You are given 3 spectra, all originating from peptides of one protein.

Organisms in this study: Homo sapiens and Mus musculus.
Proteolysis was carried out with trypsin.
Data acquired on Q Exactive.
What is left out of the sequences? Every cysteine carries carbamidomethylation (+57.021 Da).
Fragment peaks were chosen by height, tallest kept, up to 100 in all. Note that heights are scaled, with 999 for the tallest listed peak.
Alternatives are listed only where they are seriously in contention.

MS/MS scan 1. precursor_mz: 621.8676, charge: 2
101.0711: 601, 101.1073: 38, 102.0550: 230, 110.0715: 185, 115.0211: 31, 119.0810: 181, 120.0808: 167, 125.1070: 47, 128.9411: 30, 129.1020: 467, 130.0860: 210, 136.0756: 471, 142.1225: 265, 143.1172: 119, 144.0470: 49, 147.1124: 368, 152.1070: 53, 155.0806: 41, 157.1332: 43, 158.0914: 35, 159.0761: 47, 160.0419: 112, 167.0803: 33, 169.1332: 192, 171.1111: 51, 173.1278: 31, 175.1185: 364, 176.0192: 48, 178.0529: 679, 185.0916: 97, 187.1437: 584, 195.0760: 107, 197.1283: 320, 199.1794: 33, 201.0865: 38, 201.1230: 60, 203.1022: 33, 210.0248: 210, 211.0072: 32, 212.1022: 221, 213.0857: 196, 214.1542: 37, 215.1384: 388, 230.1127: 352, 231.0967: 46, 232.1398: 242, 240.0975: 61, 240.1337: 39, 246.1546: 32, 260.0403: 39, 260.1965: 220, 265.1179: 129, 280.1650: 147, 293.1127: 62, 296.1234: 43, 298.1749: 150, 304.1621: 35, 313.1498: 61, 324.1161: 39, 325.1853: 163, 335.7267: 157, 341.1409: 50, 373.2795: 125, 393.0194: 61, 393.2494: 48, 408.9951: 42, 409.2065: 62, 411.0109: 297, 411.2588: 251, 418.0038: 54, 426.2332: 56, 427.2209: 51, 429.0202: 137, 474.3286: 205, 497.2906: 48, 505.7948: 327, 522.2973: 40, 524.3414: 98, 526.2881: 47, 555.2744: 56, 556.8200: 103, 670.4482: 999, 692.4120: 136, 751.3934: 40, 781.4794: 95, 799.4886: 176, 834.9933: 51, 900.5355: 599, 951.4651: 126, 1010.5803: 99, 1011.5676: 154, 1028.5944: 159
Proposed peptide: LTQTEPVTLIK
Chance of being right: 99%
Labelled peaks:
* 147.1124 = y1
* 260.1965 = y2
* 373.2795 = y3
* 474.3286 = y4
* 670.4482 = y6
* 335.7267 = y6++
* 799.4886 = y7
* 900.5355 = y8
* 1028.5944 = y9
* 215.1384 = b2
* 129.1020 = y1-H2O
* 130.0860 = y1-NH3
* 781.4794 = y7-H2O
* 1010.5803 = y9-H2O
* 1011.5676 = y9-NH3
* 505.7948 = y9-H2O++
* 197.1283 = b2-H2O
* 325.1853 = b3-H2O
* 426.2332 = b4-H2O
* 427.2209 = b4-NH3
* 555.2744 = b5-H2O
* 751.3934 = b7-H2O
* 187.1437 = a2
* 280.1650 = internal PVT-H2O
* 298.1749 = internal PVT
* 411.2588 = internal PVTL
* 524.3414 = internal PVTLI
* 101.0711 = Imm-Q
* 101.1073 = Imm-K
* 102.0550 = Imm-E

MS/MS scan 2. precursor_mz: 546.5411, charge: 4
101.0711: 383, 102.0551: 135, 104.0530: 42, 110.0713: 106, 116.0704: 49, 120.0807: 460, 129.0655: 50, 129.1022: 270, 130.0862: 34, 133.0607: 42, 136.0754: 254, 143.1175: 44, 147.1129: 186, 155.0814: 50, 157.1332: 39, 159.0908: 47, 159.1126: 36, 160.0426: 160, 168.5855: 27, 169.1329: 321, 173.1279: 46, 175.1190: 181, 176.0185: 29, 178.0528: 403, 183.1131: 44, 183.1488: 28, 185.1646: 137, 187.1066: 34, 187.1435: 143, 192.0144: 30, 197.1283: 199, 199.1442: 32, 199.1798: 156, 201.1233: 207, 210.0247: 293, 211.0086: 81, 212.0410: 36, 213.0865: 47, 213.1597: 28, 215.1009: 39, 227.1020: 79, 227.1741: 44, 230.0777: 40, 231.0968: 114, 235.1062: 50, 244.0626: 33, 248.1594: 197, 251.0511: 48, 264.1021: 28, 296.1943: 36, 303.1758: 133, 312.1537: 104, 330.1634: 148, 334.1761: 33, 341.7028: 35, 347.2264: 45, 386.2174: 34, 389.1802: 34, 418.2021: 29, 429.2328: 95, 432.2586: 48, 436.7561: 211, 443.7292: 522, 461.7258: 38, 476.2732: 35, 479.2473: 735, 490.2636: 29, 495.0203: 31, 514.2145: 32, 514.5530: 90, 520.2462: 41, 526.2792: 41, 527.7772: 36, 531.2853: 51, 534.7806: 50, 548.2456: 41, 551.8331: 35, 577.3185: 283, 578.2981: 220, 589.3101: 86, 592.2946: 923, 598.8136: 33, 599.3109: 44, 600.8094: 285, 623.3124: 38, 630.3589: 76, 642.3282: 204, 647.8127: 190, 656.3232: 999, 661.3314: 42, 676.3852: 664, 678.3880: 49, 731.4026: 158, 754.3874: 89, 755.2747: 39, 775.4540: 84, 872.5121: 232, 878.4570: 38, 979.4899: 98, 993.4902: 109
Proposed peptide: DRFRVPDAPEQPVVTEVTK
Chance of being right: 99%
Labelled peaks:
* 147.1129 = y1
* 248.1594 = y2
* 347.2264 = y3
* 476.2732 = y4
* 577.3185 = y5
* 676.3852 = y6
* 775.4540 = y7
* 872.5121 = y8
* 436.7561 = y8++
* 386.2174 = b6++
* 443.7292 = b7++
* 479.2473 = b8++
* 527.7772 = b9++
* 592.2946 = b10++
* 656.3232 = b11++
* 754.3874 = b13++
* 129.1022 = y1-H2O
* 130.0862 = y1-NH3
* 116.0704 = y2-NH3++
* 647.8127 = b11-NH3++
* 169.1329 = internal VP-CO
* 173.1279 = internal VT-CO
* 183.1131 = internal VT-H2O
* 197.1283 = internal VP
* 199.1442 = internal VV
* 201.1233 = internal VT
* 213.0865 = internal PD
* 227.1020 = internal PE
* 231.0968 = internal TE
* 296.1943 = internal PVV
* 312.1537 = internal VPD
* 330.1634 = internal VTE
* 429.2328 = internal VVTE
* 101.0711 = Imm-Q
* 102.0551 = Imm-E
* 120.0807 = Imm-F

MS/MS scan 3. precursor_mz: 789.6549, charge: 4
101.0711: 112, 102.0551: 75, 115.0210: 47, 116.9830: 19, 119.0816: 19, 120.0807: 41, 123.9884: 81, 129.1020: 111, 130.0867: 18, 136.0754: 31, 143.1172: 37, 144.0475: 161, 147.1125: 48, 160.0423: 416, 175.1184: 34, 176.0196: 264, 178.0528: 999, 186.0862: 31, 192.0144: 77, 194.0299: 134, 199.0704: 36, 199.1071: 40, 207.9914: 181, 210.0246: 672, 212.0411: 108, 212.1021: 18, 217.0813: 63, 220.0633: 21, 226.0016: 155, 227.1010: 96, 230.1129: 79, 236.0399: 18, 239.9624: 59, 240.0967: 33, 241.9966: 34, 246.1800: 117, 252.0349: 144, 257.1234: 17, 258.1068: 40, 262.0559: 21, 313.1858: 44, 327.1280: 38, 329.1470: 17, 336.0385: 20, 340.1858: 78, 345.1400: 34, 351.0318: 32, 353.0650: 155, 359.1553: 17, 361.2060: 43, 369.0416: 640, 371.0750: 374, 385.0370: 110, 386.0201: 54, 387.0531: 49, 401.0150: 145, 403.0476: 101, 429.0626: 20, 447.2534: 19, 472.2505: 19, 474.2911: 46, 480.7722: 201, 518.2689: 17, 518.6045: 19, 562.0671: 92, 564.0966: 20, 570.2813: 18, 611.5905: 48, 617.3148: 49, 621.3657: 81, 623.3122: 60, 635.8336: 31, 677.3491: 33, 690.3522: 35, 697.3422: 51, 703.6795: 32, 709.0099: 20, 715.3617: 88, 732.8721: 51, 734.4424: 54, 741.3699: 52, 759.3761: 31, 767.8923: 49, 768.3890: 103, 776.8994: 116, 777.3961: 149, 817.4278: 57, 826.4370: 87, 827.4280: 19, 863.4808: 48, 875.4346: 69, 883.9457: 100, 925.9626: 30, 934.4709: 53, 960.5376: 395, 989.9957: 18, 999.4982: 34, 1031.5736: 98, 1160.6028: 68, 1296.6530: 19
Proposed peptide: QGASKPSKPTEEIQAVDTQEAPEIFLDVK
Chance of being right: 99%
Labelled peaks:
* 147.1125 = y1
* 246.1800 = y2
* 361.2060 = y3
* 474.2911 = y4
* 734.4424 = y6
* 863.4808 = y7
* 960.5376 = y8
* 480.7722 = y8++
* 1031.5736 = y9
* 186.0862 = b2
* 257.1234 = b3
* 472.2505 = b5
* 677.3491 = b13++
* 776.8994 = b15++
* 518.2689 = b15+++
* 826.4370 = b16++
* 883.9457 = b17++
* 934.4709 = b18++
* 623.3122 = b18+++
* 709.0099 = b20+++
* 129.1020 = y1-H2O
* 130.0867 = y1-NH3
* 635.8336 = y11-H2O++
* 240.0967 = b3-NH3
* 327.1280 = b4-NH3
* 732.8721 = b14-NH3++
* 767.8923 = b15-H2O++
* 768.3890 = b15-NH3++
* 817.4278 = b16-H2O++
* 875.4346 = b17-NH3++
* 925.9626 = b18-NH3++
* 989.9957 = b19-NH3++
* 101.0711 = a1
* 313.1858 = internal SKP
* 329.1470 = internal QEA
* 340.1858 = internal PEI
* 345.1400 = internal DTQ
* 359.1553 = internal TQE
* 715.3617 = internal PEIFLD
* 102.0551 = Imm-E
* 120.0807 = Imm-F
* 518.6045 = b15+++ isotope
* 777.3961 = b15++ isotope

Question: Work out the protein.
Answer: Titin (Ttn, A2ASS6, Mus musculus).